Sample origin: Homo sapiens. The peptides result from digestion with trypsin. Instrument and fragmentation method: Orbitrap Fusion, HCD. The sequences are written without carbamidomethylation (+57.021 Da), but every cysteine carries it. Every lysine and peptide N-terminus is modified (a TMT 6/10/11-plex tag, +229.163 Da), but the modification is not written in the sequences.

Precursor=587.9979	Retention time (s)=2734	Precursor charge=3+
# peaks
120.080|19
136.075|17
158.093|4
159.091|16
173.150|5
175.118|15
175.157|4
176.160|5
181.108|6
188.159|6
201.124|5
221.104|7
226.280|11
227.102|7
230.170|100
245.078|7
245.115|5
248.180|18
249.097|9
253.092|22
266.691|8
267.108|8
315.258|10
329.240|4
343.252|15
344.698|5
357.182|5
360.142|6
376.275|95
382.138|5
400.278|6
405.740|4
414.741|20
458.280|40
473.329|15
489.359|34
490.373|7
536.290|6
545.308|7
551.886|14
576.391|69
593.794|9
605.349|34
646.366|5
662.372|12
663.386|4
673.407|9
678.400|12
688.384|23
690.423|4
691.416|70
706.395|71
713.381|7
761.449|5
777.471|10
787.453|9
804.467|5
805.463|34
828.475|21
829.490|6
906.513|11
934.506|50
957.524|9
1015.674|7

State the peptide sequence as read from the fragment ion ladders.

In neutral form, the 3+ precursor at m/z 587.9979 has a mass of 1760.972 Da.

Starting from water plus a proton (19.018), the y series reads from the C-terminus:
y1 376.275: +357.257 = K(+229.16)
y2 489.359: +113.084 = L/I
y3 576.391: +87.032 = S
y4 691.416: +115.025 = D
y5 828.475: +137.059 = H
y6 957.524: +129.049 = E
Spacing between the final y ion and MH+: 804.46 = a gap, left open

Series: b; read from: N-terminus; start: a proton (1.007):
b1 343.252: +342.245 = L/I with the terminal +229.16
b2 458.280: +115.028 = D
b3 605.349: +147.069 = F
b4 706.395: +101.046 = T
b5 805.463: +99.068 = V
b6 934.506: +129.043 = E

The peptide in the match is LDFTVEHDSLK, at 1760.971 Da by calculation. Note that the steps do not separate L from I.

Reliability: high
Peak identities: 376.275 -> y1, 489.359 -> y2, 576.391 -> y3, 691.416 -> y4, 828.475 -> y5, 414.741 -> y5++, 957.524 -> y6, 343.252 -> b1, 458.280 -> b2, 605.349 -> b3, 706.395 -> b4, 805.463 -> b5, 934.506 -> b6, 536.290 -> b7++, 593.794 -> b8++, 673.407 -> y4-H2O, 405.740 -> y5-H2O++, 688.384 -> b4-H2O, 787.453 -> b5-H2O, 315.258 -> a1, 678.400 -> a4, 777.471 -> a5, 906.513 -> a6, 201.124 -> internal-TV, 249.097 -> internal-EH-H2O, 253.092 -> internal-HD, 267.108 -> internal-EH, 120.080 -> imm F, 230.170 -> whole tag